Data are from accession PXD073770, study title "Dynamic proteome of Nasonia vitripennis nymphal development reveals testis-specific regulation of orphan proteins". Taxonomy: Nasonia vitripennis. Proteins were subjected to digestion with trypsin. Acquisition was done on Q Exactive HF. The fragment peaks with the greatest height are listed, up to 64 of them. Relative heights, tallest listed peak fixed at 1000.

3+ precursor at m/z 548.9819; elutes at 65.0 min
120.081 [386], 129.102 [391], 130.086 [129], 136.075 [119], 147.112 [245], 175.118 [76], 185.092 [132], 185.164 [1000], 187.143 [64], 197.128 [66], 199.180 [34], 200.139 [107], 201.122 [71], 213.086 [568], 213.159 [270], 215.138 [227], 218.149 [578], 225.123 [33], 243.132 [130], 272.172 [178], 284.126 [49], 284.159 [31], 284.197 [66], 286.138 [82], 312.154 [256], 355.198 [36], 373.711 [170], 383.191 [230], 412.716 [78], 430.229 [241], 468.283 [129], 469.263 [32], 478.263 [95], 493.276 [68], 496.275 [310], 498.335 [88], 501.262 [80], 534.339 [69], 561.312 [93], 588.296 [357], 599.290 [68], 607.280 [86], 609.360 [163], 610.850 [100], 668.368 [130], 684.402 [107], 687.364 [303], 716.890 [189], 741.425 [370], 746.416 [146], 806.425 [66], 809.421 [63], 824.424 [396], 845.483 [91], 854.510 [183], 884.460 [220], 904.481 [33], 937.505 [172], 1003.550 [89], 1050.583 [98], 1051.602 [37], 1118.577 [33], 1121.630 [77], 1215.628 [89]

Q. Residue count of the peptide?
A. The peptide is 16 residues long.

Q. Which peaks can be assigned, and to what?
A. 147.112 is y1 +K, 218.149 is y2 +A, 430.229 is y4 +PD, 501.262 is y5 +A, 588.296 is y6 +S, 687.364 is y7 +V, 824.424 is y8 +H, 412.716 is y8++, 937.505 is y9 +I, 469.263 is y9++, 1050.583 is y10 +L, 1121.630 is y11 +A, 561.312 is y11++, 610.850 is y12++ +V, 668.368 is y13++ +D, 716.890 is y14++ +P, 478.263 is y14+++, 213.159 is b2 +LV, 129.102 is y1-H2O, 130.086 is y1-NH3, 200.139 is y2-H2O, 201.122 is y2-NH3, 286.138 is y6-NH3++, 185.164 is a2, 185.092 is int(PD-CO), 197.128 is int(VP), 213.086 is int(PD), 284.126 is int(APD), 284.197 is int(VAL), 312.154 is int(VPD), 355.198 is int(VSAP), 383.191 is int(PDVA), 496.275 is int(PDVAL), 609.360 is int(PDVALI)

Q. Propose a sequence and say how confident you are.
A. LVPDVALIHVSAPDAK
ID confidence: 0.99